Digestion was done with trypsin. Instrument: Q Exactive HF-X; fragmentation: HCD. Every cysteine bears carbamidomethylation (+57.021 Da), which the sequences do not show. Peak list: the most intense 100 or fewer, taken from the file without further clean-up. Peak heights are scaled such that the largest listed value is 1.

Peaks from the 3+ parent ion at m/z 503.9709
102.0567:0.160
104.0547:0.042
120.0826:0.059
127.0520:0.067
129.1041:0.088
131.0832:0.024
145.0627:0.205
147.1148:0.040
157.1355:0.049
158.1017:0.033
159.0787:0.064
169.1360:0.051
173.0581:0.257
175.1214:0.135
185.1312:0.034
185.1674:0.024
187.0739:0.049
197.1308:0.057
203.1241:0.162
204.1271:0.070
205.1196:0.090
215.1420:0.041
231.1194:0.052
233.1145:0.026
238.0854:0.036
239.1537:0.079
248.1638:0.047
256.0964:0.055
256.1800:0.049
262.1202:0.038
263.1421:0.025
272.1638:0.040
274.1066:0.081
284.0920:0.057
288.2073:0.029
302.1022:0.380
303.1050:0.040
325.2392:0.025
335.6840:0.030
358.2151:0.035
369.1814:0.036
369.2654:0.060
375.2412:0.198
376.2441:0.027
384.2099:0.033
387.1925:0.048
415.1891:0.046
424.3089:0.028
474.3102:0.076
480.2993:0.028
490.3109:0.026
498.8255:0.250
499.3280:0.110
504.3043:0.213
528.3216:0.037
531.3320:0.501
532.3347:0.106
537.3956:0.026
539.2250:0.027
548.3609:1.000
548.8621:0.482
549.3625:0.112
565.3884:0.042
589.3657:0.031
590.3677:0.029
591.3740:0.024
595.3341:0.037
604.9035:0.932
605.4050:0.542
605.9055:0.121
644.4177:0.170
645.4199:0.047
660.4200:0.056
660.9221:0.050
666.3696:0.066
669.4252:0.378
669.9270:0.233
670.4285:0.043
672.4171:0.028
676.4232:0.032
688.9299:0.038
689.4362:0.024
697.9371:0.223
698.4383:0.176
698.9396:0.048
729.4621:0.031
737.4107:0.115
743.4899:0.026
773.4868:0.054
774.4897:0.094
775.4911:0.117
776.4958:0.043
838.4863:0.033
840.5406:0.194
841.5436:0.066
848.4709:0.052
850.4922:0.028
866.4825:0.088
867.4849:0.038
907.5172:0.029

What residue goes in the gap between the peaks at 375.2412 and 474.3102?
Delta = 99.0690; match: valine (V) (residue mass 99.0684).

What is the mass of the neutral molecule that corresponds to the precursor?
Subtract 1.00728 from the m/z and multiply the result by 3: 1508.891 Da.

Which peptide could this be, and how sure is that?
N[Deamidated]GEIVRPVLGVSLR (prob. 0.99)

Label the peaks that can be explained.
102.06	immonium E
145.06	a(2)
159.08	internal-GE-CO
169.14	internal-PV-CO
173.06	b(2)
175.12	y(1)
187.07	internal-GE
197.13	internal-PV
256.18	internal-VR
274.11	a(3)
284.09	b(3)-H2O
288.21	y(2)
302.10	b(3)
303.11	b(3) 13C
335.68	b(6)²⁺
358.22	y(3)-NH3
369.27	internal-IVR
375.24	y(3)
376.24	y(3) 13C
384.21	b(7)²⁺
387.19	a(4)
415.19	b(4)
474.31	y(4)
490.31	y(9)-NH3²⁺
498.83	y(9)²⁺
499.33	y(9)²⁺ 13C
531.33	y(5)
532.33	y(5) 13C
548.36	y(10)²⁺
548.86	y(10)²⁺ 13C
549.36	y(10)²⁺ 13C2
604.90	y(11)²⁺
605.41	y(11)²⁺ 13C
605.91	y(11)²⁺ 13C2
644.42	y(6)
645.42	y(6) 13C
660.42	y(12)-H2O²⁺
660.92	y(12)-H2O²⁺ 13C
669.43	y(12)²⁺
669.93	y(12)²⁺ 13C
670.43	y(12)²⁺ 13C2
688.93	y(13)-H2O²⁺
689.44	y(13)-H2O²⁺ 13C
697.94	y(13)²⁺
698.44	y(13)²⁺ 13C
698.94	y(13)²⁺ 13C2
743.49	y(7)
838.49	a(8)
840.54	y(8)
841.54	y(8) 13C
848.47	b(8)-H2O
866.48	b(8)
867.48	b(8) 13C